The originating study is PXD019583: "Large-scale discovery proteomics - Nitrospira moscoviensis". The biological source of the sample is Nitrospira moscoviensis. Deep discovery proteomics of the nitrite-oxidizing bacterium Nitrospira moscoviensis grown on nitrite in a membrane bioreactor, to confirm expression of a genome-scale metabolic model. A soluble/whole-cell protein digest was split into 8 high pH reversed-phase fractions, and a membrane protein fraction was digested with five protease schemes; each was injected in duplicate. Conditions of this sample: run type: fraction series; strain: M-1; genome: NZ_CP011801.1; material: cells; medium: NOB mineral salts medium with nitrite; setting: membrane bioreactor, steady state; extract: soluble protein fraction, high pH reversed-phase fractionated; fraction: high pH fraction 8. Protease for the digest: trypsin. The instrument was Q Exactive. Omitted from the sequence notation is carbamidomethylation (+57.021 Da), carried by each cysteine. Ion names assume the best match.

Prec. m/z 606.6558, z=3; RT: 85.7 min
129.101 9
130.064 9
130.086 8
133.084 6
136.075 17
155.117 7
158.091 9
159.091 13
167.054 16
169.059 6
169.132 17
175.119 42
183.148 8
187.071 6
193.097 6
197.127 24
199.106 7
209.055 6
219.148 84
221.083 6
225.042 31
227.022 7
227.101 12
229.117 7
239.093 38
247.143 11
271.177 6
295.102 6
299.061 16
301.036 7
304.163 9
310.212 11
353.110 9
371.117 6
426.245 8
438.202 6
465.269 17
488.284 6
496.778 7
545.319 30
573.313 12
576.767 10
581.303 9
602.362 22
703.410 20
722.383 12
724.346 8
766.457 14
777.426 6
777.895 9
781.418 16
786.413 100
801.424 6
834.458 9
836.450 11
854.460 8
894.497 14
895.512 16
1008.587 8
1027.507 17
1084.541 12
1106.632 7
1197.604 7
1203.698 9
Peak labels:
- y1, 175.119
- y4, 545.319
- y7^2+, 465.269
- y12^2+, 722.383
- y14^2+, 786.413
- b2, 247.143
- b3, 304.163
- y1-NH3, 158.091
- y2-NH3, 271.177
- y9-NH3, 1084.541
- y14-NH3^2+, 777.895
- a2, 219.148
- imm. W, 159.091
Candidates, best first:
#1 FVGAQTLGDRLDAWLR - 90%
Formula: C82H128N24O23
Error: -7.1 ppm
Matched intensity: 38%
Backbone bonds with an ion: 6 of 15
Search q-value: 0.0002
Species: Nitrospira moscoviensis
Stretches of unproven order: F1-V2, Q5-D9, R10-D12, A13-L15